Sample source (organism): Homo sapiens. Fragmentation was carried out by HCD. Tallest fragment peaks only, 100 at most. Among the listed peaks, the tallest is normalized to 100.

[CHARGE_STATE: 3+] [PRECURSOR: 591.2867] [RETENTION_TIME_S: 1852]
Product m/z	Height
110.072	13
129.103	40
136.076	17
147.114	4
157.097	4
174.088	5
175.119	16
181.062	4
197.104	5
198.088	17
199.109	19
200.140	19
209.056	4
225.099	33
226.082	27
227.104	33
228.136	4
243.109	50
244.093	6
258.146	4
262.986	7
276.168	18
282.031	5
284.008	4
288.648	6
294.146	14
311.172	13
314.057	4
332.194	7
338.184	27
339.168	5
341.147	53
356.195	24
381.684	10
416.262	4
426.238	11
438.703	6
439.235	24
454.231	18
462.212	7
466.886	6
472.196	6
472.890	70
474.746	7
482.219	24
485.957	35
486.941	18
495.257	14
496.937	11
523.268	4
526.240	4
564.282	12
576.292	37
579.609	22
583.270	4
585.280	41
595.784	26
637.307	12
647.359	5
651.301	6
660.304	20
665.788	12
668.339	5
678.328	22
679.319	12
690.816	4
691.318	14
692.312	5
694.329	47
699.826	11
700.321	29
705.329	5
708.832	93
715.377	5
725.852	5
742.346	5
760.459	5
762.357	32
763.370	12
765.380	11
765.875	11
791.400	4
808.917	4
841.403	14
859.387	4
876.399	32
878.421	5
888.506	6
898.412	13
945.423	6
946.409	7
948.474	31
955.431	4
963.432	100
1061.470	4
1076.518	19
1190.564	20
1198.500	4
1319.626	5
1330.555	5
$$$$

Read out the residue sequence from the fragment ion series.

With a charge of 3+, the precursor at m/z 591.2867 amounts to 1770.838 Da as a neutral molecule.

For the y series, read from the C-terminus and start from water plus a proton (19.018):
y1 175.119: +156.101 = R
y2 276.168: +101.049 = T
y3 439.235: +163.067 = Y
y4 576.292: +137.057 = H
y5 705.329: +129.037 = E
y6 762.357: +57.028 = G
y7 876.399: +114.042 = N
y8 963.432: +87.033 = S
y9 1076.518: +113.086 = L/I
y10 1190.564: +114.046 = N
Difference between MH+ and the last y ion: 581.28 = unidentified residues

Here is the b series, read from the N-terminus and starting from a proton (1.007):
b2 243.109: +242.102 = possibly N + Q (order not shown)
b3 356.195: +113.086 = L/I

Given the precursor mass, the b ion at 356.195 and the y ion at 1190.564 break bonds that are 226.09 apart: possibly E + P (order not shown)

The steps fix [gap 242.102]L[gap 226.09]NLSNGEHYTR, where a mass stands for residues that they leave open. L = Leu or Ile.

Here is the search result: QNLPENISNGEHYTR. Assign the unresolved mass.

242.102: QN, 242.102 by calculation
226.09: PE, 226.095 by calculation
Its calculated mass is 1770.829 Da, and the precursor gives 1770.838.

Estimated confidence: 99%
Peak assignments:
175.12  y1
276.17  y2
439.24  y3
576.29  y4
288.65  y4 2+
705.33  y5
762.36  y6
381.68  y6 2+
876.40  y7
438.70  y7 2+
963.43  y8
482.22  y8 2+
1076.52  y9
1190.56  y10
595.78  y10 2+
660.30  y11 2+
708.83  y12 2+
472.89  y12 3+
765.38  y13 2+
243.11  b2
356.20  b3
945.42  y8-H2O
946.41  y8-NH3
651.30  y11-H2O 2+
699.83  y12-H2O 2+
700.32  y12-NH3 2+
225.10  b2-H2O
226.08  b2-NH3
338.18  b3-H2O
339.17  b3-NH3
564.28  b5-H2O
678.33  b6-H2O
791.40  b7-H2O
585.28  prec-H2O 3+
199.11  internal-PE-CO
200.14  internal-NL-CO
227.10  internal-PE
228.14  internal-NL
244.09  internal-EN
341.15  internal-PEN
454.23  internal-NLPE
110.07  immonium H
136.08  immonium Y
765.88  y13 2+ isotope